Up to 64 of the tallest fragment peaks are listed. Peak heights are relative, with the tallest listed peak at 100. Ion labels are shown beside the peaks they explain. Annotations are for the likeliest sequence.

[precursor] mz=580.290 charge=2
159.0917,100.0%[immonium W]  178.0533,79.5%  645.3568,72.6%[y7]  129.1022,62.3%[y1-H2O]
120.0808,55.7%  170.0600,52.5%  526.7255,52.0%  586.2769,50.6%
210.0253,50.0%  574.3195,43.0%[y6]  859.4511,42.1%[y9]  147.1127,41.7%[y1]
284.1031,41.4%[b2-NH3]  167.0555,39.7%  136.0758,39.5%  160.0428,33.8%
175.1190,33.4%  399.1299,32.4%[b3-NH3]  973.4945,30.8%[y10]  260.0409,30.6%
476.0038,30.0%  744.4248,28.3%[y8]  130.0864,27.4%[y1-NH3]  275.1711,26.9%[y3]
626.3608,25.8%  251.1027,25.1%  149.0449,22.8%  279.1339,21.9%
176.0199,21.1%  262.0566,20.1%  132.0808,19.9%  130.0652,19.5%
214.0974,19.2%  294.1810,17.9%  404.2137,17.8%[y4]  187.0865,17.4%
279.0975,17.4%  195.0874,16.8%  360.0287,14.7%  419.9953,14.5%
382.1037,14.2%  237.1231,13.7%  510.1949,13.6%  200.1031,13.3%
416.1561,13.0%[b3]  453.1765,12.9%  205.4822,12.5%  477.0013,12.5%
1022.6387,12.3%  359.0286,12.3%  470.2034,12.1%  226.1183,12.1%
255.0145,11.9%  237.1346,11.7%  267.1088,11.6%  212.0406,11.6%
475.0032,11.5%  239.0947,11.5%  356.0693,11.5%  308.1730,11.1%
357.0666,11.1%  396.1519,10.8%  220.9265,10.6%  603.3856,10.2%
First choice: WNDVAGLEGAK
Match probability: 0.99
Other contenders: none close
Modified residues: none; Molecular formula: C51H78N14O17; Calculated monoisotopic mass: 1158.5669 Da; Source protein: Vacuolar protein sorting-associated protein 4A (VPS4A, Q9UN37); Species: Homo sapiens; Residues whose order the peaks leave open: G6-L7, G9-A10

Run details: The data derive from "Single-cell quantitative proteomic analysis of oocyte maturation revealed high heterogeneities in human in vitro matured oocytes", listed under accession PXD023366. Sample from Homo sapiens. Recorded for this sample: material: oocyte (single cell); time: germinal vesicle stage; treatment: none (immature). Protease used: trypsin. Fragmentation was carried out by HCD, with Q Exactive HF as the instrument.